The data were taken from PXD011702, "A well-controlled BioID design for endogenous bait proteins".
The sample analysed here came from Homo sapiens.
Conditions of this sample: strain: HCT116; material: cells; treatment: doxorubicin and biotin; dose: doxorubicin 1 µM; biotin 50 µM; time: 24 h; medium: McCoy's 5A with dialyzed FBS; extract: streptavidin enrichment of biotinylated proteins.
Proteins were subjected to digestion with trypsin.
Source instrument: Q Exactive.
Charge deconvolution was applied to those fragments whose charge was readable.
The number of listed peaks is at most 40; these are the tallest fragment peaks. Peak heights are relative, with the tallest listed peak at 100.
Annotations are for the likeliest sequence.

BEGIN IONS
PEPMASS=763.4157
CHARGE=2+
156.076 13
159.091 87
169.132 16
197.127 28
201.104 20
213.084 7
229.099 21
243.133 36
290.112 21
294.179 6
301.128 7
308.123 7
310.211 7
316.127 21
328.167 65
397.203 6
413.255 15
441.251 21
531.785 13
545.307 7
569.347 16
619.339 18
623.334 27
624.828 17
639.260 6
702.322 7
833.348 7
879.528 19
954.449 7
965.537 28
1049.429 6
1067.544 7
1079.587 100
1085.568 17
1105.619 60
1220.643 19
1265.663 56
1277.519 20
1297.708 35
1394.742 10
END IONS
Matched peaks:
159.091 → immonium W
169.132 → int(PV-CO)
197.127 → int(PV)
201.104 → a2
213.084 → int(PD)
229.099 → b2
243.133 → y2-H2O
301.128 → int(NW)
310.211 → int(PVI)
316.127 → int(WE)
328.167 → b3
397.203 → int(PDIA)
413.255 → a4
441.251 → b4
531.785 → b10-NH3 2+
569.347 → b5
624.828 → b11-NH3 2+
965.537 → b9
1067.544 → y9-H2O
1079.587 → b10
1085.568 → y9
1265.663 → b11
1297.708 → y11
Hits:
1. MPVIKPDIANWEL - 0.90
Formula: C71H112N16O19S | Mass error: +10.4 ppm | Share of listed intensity explained: 71% | Cleavages seen: 7 of 12 | Source protein: Propionyl-CoA carboxylase alpha chain, mitochondrial (PCCA, P05165) | Protein's organism: Homo sapiens